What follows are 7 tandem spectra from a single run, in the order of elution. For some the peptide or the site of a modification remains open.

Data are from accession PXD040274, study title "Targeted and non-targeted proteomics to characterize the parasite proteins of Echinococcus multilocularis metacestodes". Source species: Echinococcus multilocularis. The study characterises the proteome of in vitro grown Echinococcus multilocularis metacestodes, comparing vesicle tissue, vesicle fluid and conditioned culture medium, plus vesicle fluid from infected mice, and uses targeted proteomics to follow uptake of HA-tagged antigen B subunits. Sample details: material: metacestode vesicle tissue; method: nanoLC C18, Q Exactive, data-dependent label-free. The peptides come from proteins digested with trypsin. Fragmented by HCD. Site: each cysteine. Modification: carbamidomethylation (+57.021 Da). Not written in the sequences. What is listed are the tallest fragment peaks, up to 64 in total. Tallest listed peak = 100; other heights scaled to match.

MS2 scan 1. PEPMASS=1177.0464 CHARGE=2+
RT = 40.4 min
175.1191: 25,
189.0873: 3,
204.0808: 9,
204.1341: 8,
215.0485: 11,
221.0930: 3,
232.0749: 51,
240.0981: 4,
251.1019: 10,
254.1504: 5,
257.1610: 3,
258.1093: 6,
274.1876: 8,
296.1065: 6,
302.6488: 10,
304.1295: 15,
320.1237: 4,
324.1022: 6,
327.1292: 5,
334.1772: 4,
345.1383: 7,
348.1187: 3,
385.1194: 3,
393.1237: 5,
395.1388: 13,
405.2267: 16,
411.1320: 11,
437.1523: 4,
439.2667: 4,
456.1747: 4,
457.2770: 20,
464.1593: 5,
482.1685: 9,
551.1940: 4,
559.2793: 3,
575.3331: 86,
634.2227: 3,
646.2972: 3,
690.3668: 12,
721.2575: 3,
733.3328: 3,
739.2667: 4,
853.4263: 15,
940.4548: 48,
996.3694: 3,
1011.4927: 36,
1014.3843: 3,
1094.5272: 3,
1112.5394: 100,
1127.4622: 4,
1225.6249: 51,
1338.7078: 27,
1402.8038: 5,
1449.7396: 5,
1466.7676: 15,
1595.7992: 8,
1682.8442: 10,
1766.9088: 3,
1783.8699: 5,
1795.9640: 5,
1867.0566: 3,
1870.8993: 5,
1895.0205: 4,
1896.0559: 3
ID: ACYSSTSEQLITASYDGLMVR at M+1
Chance of being right: 99%
Mods: only the fixed ones
Share of listed intensity explained: 81%
Bonds covered: 17 of 20
Protein's organism: Echinococcus multilocularis
Observed mass: 2352.078 Da (M+1 peak)
Residues the ladder does not order: A1-C2, S5-T6, G17-L18
Matched peaks: y(1) 175.12, internal ST 189.09, a(2) 204.08, b(2) 232.07, internal EQ-H2O 240.10, internal YS 251.10, y(2)-NH3 257.16, internal EQ 258.11, y(2) 274.19, internal CY-CO 296.11, internal CY 324.10, internal SEQ-H2O 327.13, internal SEQ 345.14, internal CYS-H2O 393.12, b(3) 395.14, y(3) 405.23, internal CYS 411.13, b(4)-H2O 464.16, b(4) 482.17, b(5)-H2O 551.19, y(5) 575.33, y(6) 690.37, b(7)-H2O 739.27, y(7) 853.43, y(8) 940.45, b(9)-H2O 996.37, y(9) 1011.49, b(9) 1014.38, y(10)-H2O 1094.53, y(10) 1112.54, b(10) 1127.46, y(11) 1225.62, y(12) 1338.71, y(13)-NH3 1449.74, y(13) 1466.77, y(14) 1595.80, y(15) 1682.84

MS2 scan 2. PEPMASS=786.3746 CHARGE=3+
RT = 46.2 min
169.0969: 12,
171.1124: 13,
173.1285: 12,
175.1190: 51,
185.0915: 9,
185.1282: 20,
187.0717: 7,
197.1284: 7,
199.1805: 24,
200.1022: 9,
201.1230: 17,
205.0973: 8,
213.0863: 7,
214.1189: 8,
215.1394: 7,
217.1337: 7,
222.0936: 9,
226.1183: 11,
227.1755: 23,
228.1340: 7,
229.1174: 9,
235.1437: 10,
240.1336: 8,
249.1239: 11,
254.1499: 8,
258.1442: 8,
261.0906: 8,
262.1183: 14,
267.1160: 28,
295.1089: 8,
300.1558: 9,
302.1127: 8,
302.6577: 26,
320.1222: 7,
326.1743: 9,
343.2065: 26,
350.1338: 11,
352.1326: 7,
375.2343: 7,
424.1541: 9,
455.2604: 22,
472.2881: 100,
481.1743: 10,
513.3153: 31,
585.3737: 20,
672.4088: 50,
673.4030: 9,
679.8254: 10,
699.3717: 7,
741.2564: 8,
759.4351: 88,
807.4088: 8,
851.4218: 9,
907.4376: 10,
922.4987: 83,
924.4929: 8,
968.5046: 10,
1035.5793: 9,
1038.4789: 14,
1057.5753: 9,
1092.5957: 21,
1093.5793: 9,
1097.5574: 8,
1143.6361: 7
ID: MYGEMEYVNFGLYSSLPSIR at M+1
Chance of being right: 98%
Mods: none
Share of listed intensity explained: 60%
Bonds covered: 13 of 19
Protein's organism: Echinococcus multilocularis
Observed mass: 2356.102 Da (M+1 peak)
Residues the ladder does not order: M1-Y2, M5-E6, Y7-F10, S18-I19
Matched peaks: internal GL 171.11, internal SL-CO 173.13, y(1) 175.12, internal PS 185.09, internal GE 187.07, internal SL 201.12, internal FG 205.10, internal VN 214.12, y(4)-NH3²⁺ 228.13, internal EM 261.09, internal NF 262.12, a(2) 267.12, b(2) 295.11, internal YGE 350.13, b(3) 352.13, y(3) 375.23, internal MEY 424.15, y(4)-NH3 455.26, y(4) 472.29, b(4) 481.17, y(5) 585.37, y(6) 672.41, b(6) 741.26, y(7) 759.44, y(8) 922.50, y(9) 1035.58, y(10) 1092.60

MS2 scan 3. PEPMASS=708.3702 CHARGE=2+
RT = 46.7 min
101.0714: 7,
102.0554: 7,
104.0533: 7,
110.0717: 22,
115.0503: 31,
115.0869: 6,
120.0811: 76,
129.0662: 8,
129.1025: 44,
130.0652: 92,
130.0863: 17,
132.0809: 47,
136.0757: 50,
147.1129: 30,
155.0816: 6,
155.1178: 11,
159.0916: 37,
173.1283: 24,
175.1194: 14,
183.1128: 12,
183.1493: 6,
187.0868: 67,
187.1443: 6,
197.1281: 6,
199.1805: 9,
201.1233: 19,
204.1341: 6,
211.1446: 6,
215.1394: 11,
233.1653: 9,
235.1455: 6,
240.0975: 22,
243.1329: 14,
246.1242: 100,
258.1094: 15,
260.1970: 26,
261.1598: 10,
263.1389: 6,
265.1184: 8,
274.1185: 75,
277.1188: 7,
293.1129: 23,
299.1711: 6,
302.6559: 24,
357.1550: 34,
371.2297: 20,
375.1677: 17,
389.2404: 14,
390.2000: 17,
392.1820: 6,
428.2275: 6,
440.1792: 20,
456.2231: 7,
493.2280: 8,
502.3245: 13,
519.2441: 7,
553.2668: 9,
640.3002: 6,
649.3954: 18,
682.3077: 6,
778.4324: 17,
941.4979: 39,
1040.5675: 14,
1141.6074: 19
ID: SWTVYEFLELK at M+1
Chance of being right: 99%
Mods: none
Share of listed intensity explained: 67%
Bonds covered: 9 of 10
Protein's organism: Echinococcus multilocularis
Observed mass: 1414.726 Da (M+1 peak)
Residues the ladder does not order: S1-W2
Matched peaks: imm. E 102.06, imm. F 120.08, y(1)-H2O 129.10, y(1)-NH3 130.09, imm. Y 136.08, y(1) 147.11, imm. W 159.09, internal TV-CO 173.13, internal TV-H2O 183.11, internal TV 201.12, internal LE-CO 215.14, internal FL-CO 233.17, internal VY-CO 235.15, internal LE 243.13, a(2) 246.12, y(2) 260.20, internal FL 261.16, internal VY 263.14, internal YE-CO 265.12, b(2) 274.12, internal EF 277.12, internal YE 293.11, b(3)-H2O 357.16, y(3)-H2O 371.23, b(3) 375.17, y(3) 389.24, internal EFL 390.20, internal VYE 392.18, internal YEF 440.18, b(4)-H2O 456.22, internal TVYE 493.23, y(4) 502.32, internal EFLE 519.24, internal YEFL 553.27, y(5) 649.40, y(6) 778.43, y(7) 941.50, y(8) 1040.57, y(9) 1141.61

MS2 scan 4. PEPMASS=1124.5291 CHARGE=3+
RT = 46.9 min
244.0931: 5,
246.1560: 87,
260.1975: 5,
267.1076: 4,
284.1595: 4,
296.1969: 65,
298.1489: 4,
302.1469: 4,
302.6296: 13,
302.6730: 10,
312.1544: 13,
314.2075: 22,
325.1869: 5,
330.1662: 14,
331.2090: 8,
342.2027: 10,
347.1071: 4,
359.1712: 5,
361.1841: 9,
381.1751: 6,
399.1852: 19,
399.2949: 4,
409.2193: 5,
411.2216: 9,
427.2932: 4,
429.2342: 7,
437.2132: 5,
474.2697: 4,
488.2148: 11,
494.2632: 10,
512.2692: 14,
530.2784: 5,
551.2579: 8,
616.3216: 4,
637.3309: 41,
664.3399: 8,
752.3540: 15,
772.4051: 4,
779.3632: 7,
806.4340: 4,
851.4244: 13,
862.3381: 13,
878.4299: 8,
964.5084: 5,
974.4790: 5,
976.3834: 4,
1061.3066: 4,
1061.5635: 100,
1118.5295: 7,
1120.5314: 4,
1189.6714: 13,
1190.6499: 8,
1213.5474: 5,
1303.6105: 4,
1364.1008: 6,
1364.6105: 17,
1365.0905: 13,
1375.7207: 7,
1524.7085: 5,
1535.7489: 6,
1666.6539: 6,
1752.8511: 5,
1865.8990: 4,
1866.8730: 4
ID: LSIIDTPGFGECVDNSECWKPIVDYIDAR at M+2
Chance of being right: 75%
Other possibilities: LSIIDTPGFGECVDN[Deamidated]SECWKPIVDYIDAR at M+1 (prob. 25%)
Either deamidation, or the instrument picked a heavier isotope.
Protein's organism: Echinococcus multilocularis
Observed mass: 3370.565 Da (M+2 peak)
Matched peaks under the best match: y(2) 246.16, b(3)-H2O 296.20, internal IDT-H2O 312.15, b(3) 314.21, internal IDT 330.17, internal IID 342.20, internal PGFG 359.17, y(3) 361.18, a(4) 399.29, b(4) 427.29, internal SIID 429.23, y(4) 474.27, internal PGFGE 488.21, y(5) 637.33, y(6) 752.35, y(7) 851.42, y(8) 964.51, y(9) 1061.56, y(18)²⁺ 1120.53, y(10) 1189.67, y(20)²⁺ 1213.55, y(23)²⁺ 1364.10, y(23)²⁺ M+1 1364.61, y(11) 1375.72, y(12) 1535.75, y(15) 1865.90

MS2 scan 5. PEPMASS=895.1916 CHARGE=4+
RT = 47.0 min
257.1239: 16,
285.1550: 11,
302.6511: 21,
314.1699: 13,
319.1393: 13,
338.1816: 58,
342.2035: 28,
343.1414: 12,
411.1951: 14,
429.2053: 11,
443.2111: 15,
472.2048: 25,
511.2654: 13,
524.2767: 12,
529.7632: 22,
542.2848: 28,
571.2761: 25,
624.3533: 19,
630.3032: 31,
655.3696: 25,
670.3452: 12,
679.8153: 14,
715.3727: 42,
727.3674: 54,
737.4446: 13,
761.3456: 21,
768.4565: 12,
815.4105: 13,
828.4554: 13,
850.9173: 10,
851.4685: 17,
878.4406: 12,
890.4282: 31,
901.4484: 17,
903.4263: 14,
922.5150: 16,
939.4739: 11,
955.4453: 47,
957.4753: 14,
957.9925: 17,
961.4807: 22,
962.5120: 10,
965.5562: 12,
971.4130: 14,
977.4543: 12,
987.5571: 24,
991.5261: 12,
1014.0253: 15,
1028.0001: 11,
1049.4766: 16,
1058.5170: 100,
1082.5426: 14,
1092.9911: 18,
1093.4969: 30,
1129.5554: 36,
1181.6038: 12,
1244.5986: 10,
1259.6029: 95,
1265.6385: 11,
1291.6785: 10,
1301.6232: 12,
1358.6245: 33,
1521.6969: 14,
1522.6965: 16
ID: VEIPLYHILN[Deamidated]ACVTFGNLYGGDAPAYGVVCHR at M+1
Chance of being right: 50%
Other possibilities: VEIPLYHILNACVTFGN[Deamidated]LYGGDAPAYGVVCHR at M+1 (prob. 35%); VEIPLYHILNACVTFGNLYGGDAPAYGVVCHR at M+2 (prob. 5%)
Either deamidation, or the instrument picked a heavier isotope.
Protein's organism: Echinococcus multilocularis
Observed mass: 3576.737 Da (M+1 peak)
Matched peaks under the best match: internal GNL 285.16, internal FGN 319.14, b(3) 342.20, y(3) 472.20, internal PLYH 511.27, y(9)²⁺ 529.76, y(4) 571.28, internal PLYHI 624.35, y(5) 670.35, y(13)²⁺ 679.82, y(6) 727.37, y(14)²⁺ 761.35, y(7) 890.43, y(17)²⁺ 903.43, y(8) 961.48, b(8) 965.56, y(9) 1058.52, y(10) 1129.56, y(11) 1244.60, y(12) 1301.62, y(13) 1358.62, y(14) 1521.70, y(14) M+1 1522.70

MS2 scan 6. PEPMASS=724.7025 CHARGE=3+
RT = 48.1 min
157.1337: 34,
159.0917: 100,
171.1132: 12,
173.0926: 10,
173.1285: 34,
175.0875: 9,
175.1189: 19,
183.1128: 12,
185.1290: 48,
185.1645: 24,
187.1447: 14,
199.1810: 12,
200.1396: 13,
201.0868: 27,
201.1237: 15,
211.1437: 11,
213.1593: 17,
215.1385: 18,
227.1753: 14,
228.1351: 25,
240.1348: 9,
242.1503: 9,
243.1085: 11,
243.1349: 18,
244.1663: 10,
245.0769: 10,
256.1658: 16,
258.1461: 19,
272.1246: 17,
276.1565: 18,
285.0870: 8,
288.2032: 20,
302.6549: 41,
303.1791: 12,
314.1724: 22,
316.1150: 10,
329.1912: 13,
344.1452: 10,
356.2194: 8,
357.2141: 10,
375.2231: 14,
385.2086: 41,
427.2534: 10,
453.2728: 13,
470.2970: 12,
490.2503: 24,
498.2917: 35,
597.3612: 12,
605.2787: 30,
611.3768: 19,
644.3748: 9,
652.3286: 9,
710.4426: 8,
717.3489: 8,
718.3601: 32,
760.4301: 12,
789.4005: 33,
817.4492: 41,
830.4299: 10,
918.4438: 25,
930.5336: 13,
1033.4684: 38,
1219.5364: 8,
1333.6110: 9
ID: LAAEILVQNWDEALDDVEK at M+1
Chance of being right: 99%
Mods: none
Share of listed intensity explained: 68%
Bonds covered: 15 of 18
Protein's organism: Echinococcus multilocularis
Observed mass: 2171.086 Da (M+1 peak)
Residues the ladder does not order: L1-A2, Q8-N9, E18-K19
Matched peaks: a(2) 157.13, imm. W 159.09, internal AE-CO 173.09, b(2) 185.13, internal LV-CO 185.16, internal IL-CO 199.18, internal VQ-CO 200.14, internal AE 201.09, internal LV 213.16, internal EI-CO 215.14, internal IL 227.18, internal VQ 228.14, internal QN 243.11, internal EI 243.13, internal DE 245.08, b(3) 256.17, y(2)-H2O 258.15, internal AAE 272.12, y(2) 276.16, internal AEI 314.17, internal DEA 316.12, internal LDD 344.15, internal EIL 356.22, y(3)-H2O 357.21, y(3) 375.22, b(4) 385.21, internal AEIL 427.25, a(5) 470.30, y(4) 490.25, b(5) 498.29, y(5) 605.28, b(6) 611.38, b(7) 710.44, y(6) 718.36, y(7) 789.40, y(8) 918.44, y(9) 1033.47, y(10) 1219.54

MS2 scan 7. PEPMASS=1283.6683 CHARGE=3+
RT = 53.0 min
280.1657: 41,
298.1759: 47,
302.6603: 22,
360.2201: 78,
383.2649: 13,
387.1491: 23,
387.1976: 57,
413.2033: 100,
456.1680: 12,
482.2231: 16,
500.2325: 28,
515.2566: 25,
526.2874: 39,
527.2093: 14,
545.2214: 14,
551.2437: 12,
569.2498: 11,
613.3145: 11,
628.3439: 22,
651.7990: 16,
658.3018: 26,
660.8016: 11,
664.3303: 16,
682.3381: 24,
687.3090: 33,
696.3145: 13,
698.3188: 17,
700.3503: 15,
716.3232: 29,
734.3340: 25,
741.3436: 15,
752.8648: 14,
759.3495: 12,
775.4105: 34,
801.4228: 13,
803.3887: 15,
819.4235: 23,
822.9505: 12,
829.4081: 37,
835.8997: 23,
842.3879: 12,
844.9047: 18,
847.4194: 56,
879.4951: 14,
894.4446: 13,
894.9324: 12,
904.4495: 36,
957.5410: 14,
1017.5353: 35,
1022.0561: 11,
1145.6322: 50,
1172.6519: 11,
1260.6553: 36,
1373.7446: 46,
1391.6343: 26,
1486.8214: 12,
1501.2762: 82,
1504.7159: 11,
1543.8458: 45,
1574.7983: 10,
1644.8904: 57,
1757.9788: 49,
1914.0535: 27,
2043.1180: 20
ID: IPSLDSSFPSSDSALTTVEGVITGIIDKLEFLQPDR at M+1
Chance of being right: 95%
Mods: none
Share of listed intensity explained: 70%
Bonds covered: 22 of 35
Protein's organism: Echinococcus multilocularis
Observed mass: 3847.983 Da (M+1 peak)
Residues the ladder does not order: I1-S3, L4-D5, P9-A14, T16-V18, G20-V21, P34-R36
Matched peaks: b(3)-H2O 280.17, b(3) 298.18, internal PSSD 387.15, y(3) 387.20, internal PSLD 413.20, internal PSLDS 500.23, y(4) 515.26, b(5) 526.29, internal PSSDSA 545.22, b(6) 613.31, y(5) 628.34, b(7)-H2O 682.34, b(7) 700.35, y(6) 775.41, a(8) 819.42, y(14)²⁺ 822.95, b(8)-H2O 829.41, b(8) 847.42, y(15)²⁺ 879.50, y(7) 904.45, y(17)²⁺ 957.54, y(8) 1017.54, y(18)²⁺ 1022.06, y(9) 1145.63, y(21)²⁺ 1172.65, y(10) 1260.66, y(11) 1373.74, b(14) 1391.63, y(12) 1486.82, y(28)²⁺ 1501.28, b(15) 1504.72, y(13) 1543.85, y(14) 1644.89, y(15) 1757.98, y(17) 1914.05, y(18) 2043.12